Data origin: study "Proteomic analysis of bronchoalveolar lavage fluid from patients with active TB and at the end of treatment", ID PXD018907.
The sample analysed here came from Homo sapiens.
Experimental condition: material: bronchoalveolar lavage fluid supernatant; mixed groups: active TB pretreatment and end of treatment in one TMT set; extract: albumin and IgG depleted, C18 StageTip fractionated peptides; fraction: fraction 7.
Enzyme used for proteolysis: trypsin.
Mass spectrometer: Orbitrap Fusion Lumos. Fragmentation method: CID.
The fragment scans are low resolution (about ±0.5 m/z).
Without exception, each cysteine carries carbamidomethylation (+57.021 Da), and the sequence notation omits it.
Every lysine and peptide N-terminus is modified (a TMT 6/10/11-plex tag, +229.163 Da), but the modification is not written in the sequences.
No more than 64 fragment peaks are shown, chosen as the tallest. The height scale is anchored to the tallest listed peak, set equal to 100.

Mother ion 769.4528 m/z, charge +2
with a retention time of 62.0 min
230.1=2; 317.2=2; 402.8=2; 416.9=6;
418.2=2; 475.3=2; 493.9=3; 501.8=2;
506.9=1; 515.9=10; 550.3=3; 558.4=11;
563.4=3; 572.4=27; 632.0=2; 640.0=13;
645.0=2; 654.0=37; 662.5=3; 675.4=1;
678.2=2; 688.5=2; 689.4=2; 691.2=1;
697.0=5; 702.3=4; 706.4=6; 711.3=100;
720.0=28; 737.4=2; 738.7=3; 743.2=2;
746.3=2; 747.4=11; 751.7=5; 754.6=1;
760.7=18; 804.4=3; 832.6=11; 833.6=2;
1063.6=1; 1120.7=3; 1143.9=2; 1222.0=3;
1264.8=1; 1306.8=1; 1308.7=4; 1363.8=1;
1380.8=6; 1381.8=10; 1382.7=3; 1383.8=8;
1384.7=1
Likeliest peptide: STGKPTLYNV - high
Precursor mass error: -0.4 ppm | Explained intensity: 58% | Cleavages seen: 7 of 9 | Taxon: Homo sapiens | Residues the ladder does not order: G3-K4, P5-T6
Peak labels: 515.9 is b6++, 572.4 is b7++, 654.0 is b8++, 688.5 is y6-H2O, 706.4 is y6, 711.3 is b9++, 760.7 is prec-H2O++, 804.4 is a4, 832.6 is b4, 833.6 is b4 M+1, 1120.7 is y8, 1143.9 is b7, 1222.0 is y9, 1306.8 is b8